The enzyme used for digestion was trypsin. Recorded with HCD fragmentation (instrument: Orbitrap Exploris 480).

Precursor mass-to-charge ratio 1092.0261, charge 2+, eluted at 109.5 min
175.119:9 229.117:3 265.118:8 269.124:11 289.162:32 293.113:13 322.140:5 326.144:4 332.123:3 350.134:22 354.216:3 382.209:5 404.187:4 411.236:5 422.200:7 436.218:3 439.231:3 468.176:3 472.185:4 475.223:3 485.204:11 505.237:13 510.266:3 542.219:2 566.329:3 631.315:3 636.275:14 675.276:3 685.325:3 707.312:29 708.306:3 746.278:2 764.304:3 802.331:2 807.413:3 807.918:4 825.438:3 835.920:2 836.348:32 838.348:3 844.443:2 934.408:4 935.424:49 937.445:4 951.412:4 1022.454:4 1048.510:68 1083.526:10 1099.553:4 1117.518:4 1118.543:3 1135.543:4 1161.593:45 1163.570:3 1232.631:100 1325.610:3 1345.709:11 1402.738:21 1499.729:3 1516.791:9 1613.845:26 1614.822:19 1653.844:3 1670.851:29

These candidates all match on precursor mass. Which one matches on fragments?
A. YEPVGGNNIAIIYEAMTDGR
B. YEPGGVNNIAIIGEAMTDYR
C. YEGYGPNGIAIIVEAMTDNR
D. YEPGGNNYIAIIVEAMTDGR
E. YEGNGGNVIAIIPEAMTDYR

Answer: C, YEGYGPNGIAIIVEAMTDNR. Compare the matched b and y ions: 2 for A, 2 for B, 24 for C, 2 for D and 3 for E.

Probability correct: 99%
Fragment annotation: y1 = 175.119 | internal VE = 229.117 | a2 = 265.118 | internal GPN = 269.124 | y2 = 289.162 | b2 = 293.113 | a3 = 322.140 | internal GPNG = 326.144 | b3-H2O = 332.123 | b3 = 350.134 | internal PNGI = 382.209 | y3 = 404.187 | y4 = 505.237 | internal PNGIAI = 566.329 | y5 = 636.275 | y6 = 707.312 | y15(2+) = 807.413 | y15(2+)+i = 807.918 | y16(2+) = 835.920 | y7 = 836.348 | b8 = 838.348 | b9-NH3 = 934.408 | y8 = 935.424 | y18-NH3(2+) = 937.445 | b9 = 951.412 | b10 = 1022.454 | y9 = 1048.510 | p-NH3(2+) = 1083.526 | b11-H2O = 1117.518 | b11 = 1135.543 | y10 = 1161.593 | y11 = 1232.631 | y12 = 1345.709 | y13 = 1402.738 | y14-NH3 = 1499.729 | y14 = 1516.791 | y15 = 1613.845 | y16-NH3 = 1653.844 | y16 = 1670.851